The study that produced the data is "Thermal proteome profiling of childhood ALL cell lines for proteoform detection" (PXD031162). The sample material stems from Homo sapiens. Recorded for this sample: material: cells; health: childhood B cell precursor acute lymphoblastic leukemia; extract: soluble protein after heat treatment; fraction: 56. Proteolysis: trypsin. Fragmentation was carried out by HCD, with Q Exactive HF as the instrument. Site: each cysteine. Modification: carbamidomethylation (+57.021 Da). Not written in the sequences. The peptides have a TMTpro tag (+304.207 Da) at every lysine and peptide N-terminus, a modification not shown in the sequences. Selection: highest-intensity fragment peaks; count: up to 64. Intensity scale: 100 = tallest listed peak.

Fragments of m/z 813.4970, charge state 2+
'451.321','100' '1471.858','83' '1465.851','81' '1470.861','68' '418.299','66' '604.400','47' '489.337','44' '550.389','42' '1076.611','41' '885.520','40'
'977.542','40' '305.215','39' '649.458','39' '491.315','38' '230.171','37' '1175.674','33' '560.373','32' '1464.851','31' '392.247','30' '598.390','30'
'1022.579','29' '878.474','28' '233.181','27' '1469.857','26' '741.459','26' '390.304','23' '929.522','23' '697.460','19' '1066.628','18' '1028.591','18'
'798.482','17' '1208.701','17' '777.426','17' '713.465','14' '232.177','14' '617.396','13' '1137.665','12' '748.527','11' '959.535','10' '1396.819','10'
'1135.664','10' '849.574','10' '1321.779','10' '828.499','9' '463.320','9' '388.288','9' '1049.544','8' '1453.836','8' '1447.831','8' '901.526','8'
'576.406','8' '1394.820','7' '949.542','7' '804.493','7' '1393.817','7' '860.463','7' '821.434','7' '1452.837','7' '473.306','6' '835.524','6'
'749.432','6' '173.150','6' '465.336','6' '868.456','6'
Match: SVLHGMVFK
Estimated probability: 90%
Modified residues: only the fixed ones | Molecular formula: C63[13C]14H126N14[15N]4O17S | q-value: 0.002 | Neutral mass: 1624.979 Da | Order not shown by the fragments: none
Identified fragments:
'451.321','100'(y1) '1471.858','83'(?) '1465.851','81'(?) '1470.861','68'(?) '418.299','66'(?) '604.400','47'(b3) '489.337','44'(?) '550.389','42'(?) '1076.611','41'(?) '885.520','40'(y5)
'977.542','40'(?) '305.215','39'(tag ion) '649.458','39'(?) '491.315','38'(b2) '230.171','37'(?) '1175.674','33'(?) '560.373','32'(?) '1464.851','31'(?) '392.247','30'(b1) '598.390','30'(y2)
'1022.579','29'(y6) '878.474','28'(?) '233.181','27'(?) '1469.857','26'(?) '741.459','26'(b4) '390.304','23'(?) '929.522','23'(b6) '697.460','19'(y3) '1066.628','18'(?) '1028.591','18'(b7)
'798.482','17'(b5) '1208.701','17'(?) '777.426','17'(?) '713.465','14'(a4) '232.177','14'(?) '617.396','13'(?) '1137.665','12'(?) '748.527','11'(?) '959.535','10'(?) '1396.819','10'(?)
'1135.664','10'(y7) '849.574','10'(?) '1321.779','10'(?) '828.499','9'(y4) '463.320','9'(a2) '388.288','9'(?) '1049.544','8'(?) '1453.836','8'(?) '1447.831','8'(?) '901.526','8'(a6)
'576.406','8'(a3) '1394.820','7'(?) '949.542','7'(?) '804.493','7'(?) '1393.817','7'(?) '860.463','7'(?) '821.434','7'(?) '1452.837','7'(?) '473.306','6'(b2-H2O) '835.524','6'(?)
'749.432','6'(?) '173.150','6'(?) '465.336','6'(?) '868.456','6'(?)